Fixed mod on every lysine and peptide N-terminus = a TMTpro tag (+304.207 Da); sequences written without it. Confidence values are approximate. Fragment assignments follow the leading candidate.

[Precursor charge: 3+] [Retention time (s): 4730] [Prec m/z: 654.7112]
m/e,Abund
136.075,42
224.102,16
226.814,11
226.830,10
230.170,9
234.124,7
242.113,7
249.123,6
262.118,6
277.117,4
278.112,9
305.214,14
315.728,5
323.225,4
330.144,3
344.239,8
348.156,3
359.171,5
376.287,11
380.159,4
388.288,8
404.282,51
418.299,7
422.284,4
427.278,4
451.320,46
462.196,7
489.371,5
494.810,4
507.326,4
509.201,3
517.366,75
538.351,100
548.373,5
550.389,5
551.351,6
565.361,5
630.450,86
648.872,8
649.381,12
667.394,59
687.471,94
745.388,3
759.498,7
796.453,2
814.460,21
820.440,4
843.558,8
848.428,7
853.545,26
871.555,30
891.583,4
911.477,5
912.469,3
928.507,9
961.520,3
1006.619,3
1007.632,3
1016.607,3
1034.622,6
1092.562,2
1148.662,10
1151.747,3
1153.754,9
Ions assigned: 451.320 is y1, 538.351 is y2, 667.394 is y3, 814.460 is y4, 928.507 is y5, 404.282 is b1, 517.366 is b2, 630.450 is b3, 687.471 is b4, 871.555 is b6, 1034.622 is b7, 1148.662 is b8, 649.381 is y3-H2O, 796.453 is y4-H2O, 911.477 is y5-NH3, 853.545 is b6-H2O, 1016.607 is b7-H2O, 376.287 is a1, 489.371 is a2, 843.558 is a6, 1006.619 is a7, 224.102 is internal GPS-H2O, 234.124 is internal NF-CO, 242.113 is internal GPS, 249.123 is internal FE-CO, 262.118 is internal NF, 277.117 is internal FE, 278.112 is internal YN, 330.144 is internal PSY-H2O, 348.156 is internal PSY, 462.196 is internal PSYN, 136.075 is immonium Y, 305.214 is cleaved tag
Suggested sequence: VLLGPSYNFESK
How sure: 99%
Error: -0.1 ppm; Intensity explained: 83%; Backbone bonds with an ion: 10 of 11; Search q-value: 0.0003; Species: Bdellovibrio bacteriovorus; Stretches of unproven order: P5-S6

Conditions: Source species: Bdellovibrio bacteriovorus HD100. Sample conditions: strain: HD100 and K-12 MG1655; material: cell pellet; genotype: wild type; medium: Ca/HEPES buffer. Proteins were proteolysed with trypsin. Run on Orbitrap Fusion Lumos.